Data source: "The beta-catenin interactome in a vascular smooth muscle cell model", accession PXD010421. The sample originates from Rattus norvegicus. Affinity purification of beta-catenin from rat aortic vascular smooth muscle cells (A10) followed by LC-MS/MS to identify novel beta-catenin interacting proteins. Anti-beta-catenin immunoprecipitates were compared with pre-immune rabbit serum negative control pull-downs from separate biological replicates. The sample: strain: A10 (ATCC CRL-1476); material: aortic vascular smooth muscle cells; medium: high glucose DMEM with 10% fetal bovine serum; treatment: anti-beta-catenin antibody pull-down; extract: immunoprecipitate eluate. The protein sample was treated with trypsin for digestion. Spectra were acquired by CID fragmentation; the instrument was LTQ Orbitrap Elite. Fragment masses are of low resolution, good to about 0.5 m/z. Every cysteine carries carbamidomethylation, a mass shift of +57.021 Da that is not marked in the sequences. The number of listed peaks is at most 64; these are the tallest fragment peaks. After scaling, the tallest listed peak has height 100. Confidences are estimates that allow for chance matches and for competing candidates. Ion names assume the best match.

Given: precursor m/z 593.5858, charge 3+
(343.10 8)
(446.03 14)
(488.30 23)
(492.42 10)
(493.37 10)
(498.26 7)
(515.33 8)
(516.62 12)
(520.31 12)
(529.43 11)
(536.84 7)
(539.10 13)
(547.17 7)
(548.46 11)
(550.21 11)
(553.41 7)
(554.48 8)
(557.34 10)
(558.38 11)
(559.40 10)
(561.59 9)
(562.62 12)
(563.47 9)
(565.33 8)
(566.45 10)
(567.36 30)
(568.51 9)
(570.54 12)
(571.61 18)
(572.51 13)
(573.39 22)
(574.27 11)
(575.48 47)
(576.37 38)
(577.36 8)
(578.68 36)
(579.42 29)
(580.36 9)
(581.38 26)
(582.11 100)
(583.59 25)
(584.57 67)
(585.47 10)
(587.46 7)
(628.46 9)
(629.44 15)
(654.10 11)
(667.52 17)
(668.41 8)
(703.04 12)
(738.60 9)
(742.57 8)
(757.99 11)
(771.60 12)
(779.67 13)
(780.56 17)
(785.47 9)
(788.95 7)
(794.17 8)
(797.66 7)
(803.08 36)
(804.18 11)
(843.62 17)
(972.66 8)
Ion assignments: 446.03 y4, 575.48 y5, 779.67 y13^2, 488.30 b8^2, 803.08 b14^2, 703.04 y6 or b12^2, 587.46 precursor-H2O^3
Ranking:
- GYGFVHFETQEAAER + a calcium ion in place of two protons (+37.947 Da) (site open) (0.90)
Neutral mass: 1777.736 Da